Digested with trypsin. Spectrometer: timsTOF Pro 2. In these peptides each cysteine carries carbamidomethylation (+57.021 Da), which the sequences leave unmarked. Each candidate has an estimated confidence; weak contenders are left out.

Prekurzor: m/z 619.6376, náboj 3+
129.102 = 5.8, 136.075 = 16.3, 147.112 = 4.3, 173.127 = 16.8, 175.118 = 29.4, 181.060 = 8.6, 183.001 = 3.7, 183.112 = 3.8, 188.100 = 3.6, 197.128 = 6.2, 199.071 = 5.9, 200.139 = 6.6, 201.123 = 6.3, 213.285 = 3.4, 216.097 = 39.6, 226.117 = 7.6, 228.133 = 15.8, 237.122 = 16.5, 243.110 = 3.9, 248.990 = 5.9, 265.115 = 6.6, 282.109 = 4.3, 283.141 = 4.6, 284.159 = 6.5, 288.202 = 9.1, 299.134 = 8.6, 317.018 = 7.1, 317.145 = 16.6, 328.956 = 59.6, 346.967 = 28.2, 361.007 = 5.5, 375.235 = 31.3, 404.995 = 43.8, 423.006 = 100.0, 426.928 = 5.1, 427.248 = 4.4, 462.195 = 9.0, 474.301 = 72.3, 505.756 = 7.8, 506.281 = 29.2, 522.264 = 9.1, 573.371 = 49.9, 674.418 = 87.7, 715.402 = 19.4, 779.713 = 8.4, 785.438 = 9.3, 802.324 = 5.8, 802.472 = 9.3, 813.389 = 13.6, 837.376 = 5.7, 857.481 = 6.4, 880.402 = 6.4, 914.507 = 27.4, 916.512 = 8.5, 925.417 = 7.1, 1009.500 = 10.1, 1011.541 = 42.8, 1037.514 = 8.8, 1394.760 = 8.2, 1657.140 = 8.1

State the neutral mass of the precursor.
1855.891 Da, i.e. (m/z − 1.00728) × 3.

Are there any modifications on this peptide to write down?
No, nothing to report.

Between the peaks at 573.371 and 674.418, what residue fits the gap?
Gap of 101.047 observed, consistent with residue mass 101.048 for threonine (T).

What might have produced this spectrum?
SQTYSTASDNQTVVSIR
Posterior probability: 99%
Other candidates: none close

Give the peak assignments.
674.418 y6, 474.301 y4, 573.371 y5, 216.097 b2, 375.235 y3, 175.118 y1, 317.145 b3, 136.075 imm(Y), 802.472 y7, 288.202 y2, 462.195 b4-H2O, 299.134 b3-H2O, 916.512 y8, 199.071 b2-NH3, 188.100 a2